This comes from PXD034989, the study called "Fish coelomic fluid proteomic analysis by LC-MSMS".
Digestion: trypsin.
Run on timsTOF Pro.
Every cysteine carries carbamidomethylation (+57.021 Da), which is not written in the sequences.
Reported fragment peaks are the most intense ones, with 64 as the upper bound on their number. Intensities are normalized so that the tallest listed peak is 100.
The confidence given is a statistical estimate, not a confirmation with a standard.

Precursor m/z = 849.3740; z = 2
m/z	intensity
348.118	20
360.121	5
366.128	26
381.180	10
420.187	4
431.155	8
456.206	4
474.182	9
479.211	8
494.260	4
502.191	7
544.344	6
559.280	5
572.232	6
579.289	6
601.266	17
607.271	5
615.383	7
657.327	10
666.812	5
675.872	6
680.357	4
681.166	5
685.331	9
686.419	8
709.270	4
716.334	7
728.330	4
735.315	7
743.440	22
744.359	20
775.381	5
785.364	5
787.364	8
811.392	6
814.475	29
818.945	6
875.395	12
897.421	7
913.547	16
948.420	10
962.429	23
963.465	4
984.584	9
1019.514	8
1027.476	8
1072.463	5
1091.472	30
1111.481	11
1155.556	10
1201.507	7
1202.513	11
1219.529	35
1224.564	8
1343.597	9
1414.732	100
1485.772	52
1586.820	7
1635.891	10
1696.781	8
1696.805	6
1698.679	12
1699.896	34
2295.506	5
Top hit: DSYIQESMSYLM[Oxidation]SK
Assignment confidence: 99%
Other contenders: none found
Modifications: oxidation on M12
Elemental formula: C72H112N16O27S2
Share of listed intensity explained: 33%
Bond coverage: 9 of 13
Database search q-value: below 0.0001
Peak labels: 348.12 b3-H2O, 366.13 b3, 381.18 y3, 479.21 b4, 494.26 y4, 601.27 y10-H2O++, 607.27 b5, 657.33 y5, 666.81 y11++, 680.36 y6-CH4SO, 744.36 y6, 875.40 y7, 962.43 y8, 1027.48 y9-CH4SO, 1091.47 y9, 1201.51 y10-H2O, 1202.51 y10-NH3, 1219.53 y10